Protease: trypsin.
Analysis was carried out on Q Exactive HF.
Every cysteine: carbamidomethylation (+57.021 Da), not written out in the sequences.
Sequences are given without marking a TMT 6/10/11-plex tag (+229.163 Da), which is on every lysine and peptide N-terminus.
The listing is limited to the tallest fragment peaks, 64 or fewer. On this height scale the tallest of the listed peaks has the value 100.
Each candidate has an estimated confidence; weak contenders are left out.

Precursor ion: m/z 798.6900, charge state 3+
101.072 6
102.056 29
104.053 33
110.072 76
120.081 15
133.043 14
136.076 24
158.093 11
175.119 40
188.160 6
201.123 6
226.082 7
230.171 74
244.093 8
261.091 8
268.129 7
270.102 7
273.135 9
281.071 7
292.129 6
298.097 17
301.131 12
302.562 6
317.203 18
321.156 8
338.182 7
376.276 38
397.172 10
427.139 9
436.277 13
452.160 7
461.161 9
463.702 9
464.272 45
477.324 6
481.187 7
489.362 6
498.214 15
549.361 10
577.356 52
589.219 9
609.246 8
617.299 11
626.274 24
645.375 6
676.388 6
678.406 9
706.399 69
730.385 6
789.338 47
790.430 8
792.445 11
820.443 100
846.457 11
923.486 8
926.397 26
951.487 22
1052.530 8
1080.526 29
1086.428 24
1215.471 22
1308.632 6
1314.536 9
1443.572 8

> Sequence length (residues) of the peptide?
Residues: 16.

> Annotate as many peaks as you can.
175.12 -> y1 | 338.18 -> y2 | 498.21 -> y3 | 626.27 -> y4 | 789.34 -> y5 | 926.40 -> y6 | 463.70 -> y6++ | 1086.43 -> y7 | 1215.47 -> y8 | 1314.54 -> y9 | 1443.57 -> y10 | 317.20 -> b1 | 464.27 -> b2 | 577.36 -> b3 | 706.40 -> b4 | 820.44 -> b5 | 951.49 -> b6 | 1080.53 -> b7 | 1308.63 -> b9 | 158.09 -> y1-NH3 | 321.16 -> y2-NH3 | 481.19 -> y3-NH3 | 609.25 -> y4-NH3 | 436.28 -> a2 | 549.36 -> a3 | 678.41 -> a4 | 792.45 -> a5 | 923.49 -> a6 | 1052.53 -> a7 | 226.08 -> internal EN-H2O | 244.09 -> internal EN | 261.09 -> internal ME | 270.10 -> internal CH-CO | 273.14 -> internal HY-CO | 292.13 -> internal YQ | 298.10 -> internal CH | 301.13 -> internal HY | 427.14 -> internal ECH | 452.16 -> internal YQC | 461.16 -> internal CHY | 589.22 -> internal CHYQ | 101.07 -> imm Q | 102.06 -> imm E | 104.05 -> imm M | 110.07 -> imm H | 120.08 -> imm F | 133.04 -> imm C(cam) | 136.08 -> imm Y | 230.17 -> whole tag

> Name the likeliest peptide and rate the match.
SFLENMEVECHYQCYR (99%)

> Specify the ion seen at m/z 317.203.
The identity of the m/z 317.203 peak is b1: the first residue (S), charge 1+.

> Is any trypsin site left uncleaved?
No missed cleavages.

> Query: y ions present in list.
y1, y2, y3, y4, y5, y6, y7, y8, y9 and y10.

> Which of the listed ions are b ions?
b1, b2, b3, b4, b5, b6, b7 and b9.